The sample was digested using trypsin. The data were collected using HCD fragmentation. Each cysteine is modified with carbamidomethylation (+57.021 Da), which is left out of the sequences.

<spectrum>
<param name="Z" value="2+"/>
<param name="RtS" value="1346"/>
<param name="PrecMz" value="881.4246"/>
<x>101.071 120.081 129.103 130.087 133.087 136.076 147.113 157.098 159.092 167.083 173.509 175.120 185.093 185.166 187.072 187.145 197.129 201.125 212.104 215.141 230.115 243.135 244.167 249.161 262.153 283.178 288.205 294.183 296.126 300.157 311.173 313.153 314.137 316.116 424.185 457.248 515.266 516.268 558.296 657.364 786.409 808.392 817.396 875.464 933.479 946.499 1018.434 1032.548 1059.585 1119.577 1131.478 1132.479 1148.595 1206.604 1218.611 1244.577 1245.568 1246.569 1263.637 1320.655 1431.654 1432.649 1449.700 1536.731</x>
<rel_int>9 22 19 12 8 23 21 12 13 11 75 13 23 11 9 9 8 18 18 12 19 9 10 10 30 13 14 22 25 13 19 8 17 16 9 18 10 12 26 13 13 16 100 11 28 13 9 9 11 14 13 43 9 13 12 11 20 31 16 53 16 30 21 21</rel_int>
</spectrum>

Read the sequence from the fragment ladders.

The precursor ion at m/z 881.4246 carries charge 2+, so its neutral mass is 1760.835 Da.

y series, C-terminal end first, starting from the mass of water plus a proton (19.018):
y1 147.113: +128.095 = K
y2 294.183: +147.070 = F
y3 457.248: +163.065 = Y
y4 558.296: +101.048 = T
y5 657.364: +99.068 = V
y6 786.409: +129.045 = E
y7 933.479: +147.070 = F
y8 1032.548: +99.069 = V
y9 1119.577: +87.029 = S
y10 1206.604: +87.027 = S
y11 1263.637: +57.033 = G
y12 1320.655: +57.018 = G
y13 1449.700: +129.045 = E
y14 1536.731: +87.031 = S
What is left from the last y ion to MH+: 225.11 = possibly P + Q

These singly charged ions give only part of the sequence: {225.11}SEGGSSVFEVTYFK.

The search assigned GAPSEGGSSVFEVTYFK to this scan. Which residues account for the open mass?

225.11 Da is GAP, whose residues add up to 225.111.
Peptide mass: 1760.826 Da (calculated).

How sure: 99%
Peak labels:
817.396	y15(2+)
1320.655	y12
933.479	y7
558.296	y4
296.126	internal-PSE-18
185.093	internal-PS
136.076	imm. Y
120.081	imm. F
294.183	y2
1536.731	y14
147.113	y1
1449.700	y13
129.103	y1-18
201.125	internal-VT
457.248	y3
314.137	internal-PSE
1263.637	y11
808.392	y15-18(2+)
1119.577	y9
657.364	y5
786.409	y6
1206.604	y10
157.098	internal-PS-28
130.087	y1-17
167.083	internal-PS-18
1032.548	y8
424.185	b5-18
101.071	a2
187.072	internal-EG
313.153	b4